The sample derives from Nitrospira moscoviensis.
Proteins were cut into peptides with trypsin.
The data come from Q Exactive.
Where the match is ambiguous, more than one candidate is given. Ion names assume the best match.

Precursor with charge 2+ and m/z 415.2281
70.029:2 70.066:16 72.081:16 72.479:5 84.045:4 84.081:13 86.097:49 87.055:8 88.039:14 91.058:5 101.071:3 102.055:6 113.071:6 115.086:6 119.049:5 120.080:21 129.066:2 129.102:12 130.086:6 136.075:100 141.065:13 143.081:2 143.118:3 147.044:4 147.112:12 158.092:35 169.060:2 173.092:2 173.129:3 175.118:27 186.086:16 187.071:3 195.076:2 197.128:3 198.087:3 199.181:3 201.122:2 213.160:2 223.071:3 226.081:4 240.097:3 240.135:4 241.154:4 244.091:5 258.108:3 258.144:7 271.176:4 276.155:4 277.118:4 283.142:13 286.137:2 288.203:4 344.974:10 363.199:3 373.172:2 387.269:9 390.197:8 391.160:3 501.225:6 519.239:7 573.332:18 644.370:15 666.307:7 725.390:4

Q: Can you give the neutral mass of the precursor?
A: Neutral mass = 2 × (m/z − 1.00728) = 828.442 Da.

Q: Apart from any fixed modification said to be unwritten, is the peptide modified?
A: The answer is no.

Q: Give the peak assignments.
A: 175.118 y1 +R | 288.203 y2 +I | 387.269 y3 +V | 573.332 y5 +GE | 644.370 y6 +A | 186.086 b2 +NA | 271.176 y2-NH3 | 169.060 b2-NH3 | 240.097 b3-NH3 | 87.055 a1 | 158.092 a2 | 258.108 internal AGE | 286.137 internal GEV | 72.081 V immonium | 84.045 E-H2O immonium | 86.097 L/I immonium | 102.055 E immonium

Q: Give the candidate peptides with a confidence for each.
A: NAAGEVIR (99%)

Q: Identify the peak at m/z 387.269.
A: Identity of m/z 387.269: y3 - the last 3 residues (VIR), charge 1+.

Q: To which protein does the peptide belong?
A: Lipoprotein (NITMOv2_1120, A0A0K2G9A4), residues 89 to 96.

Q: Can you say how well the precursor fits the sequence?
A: The theoretical m/z is 415.2300, which gives an error of -4.5 ppm.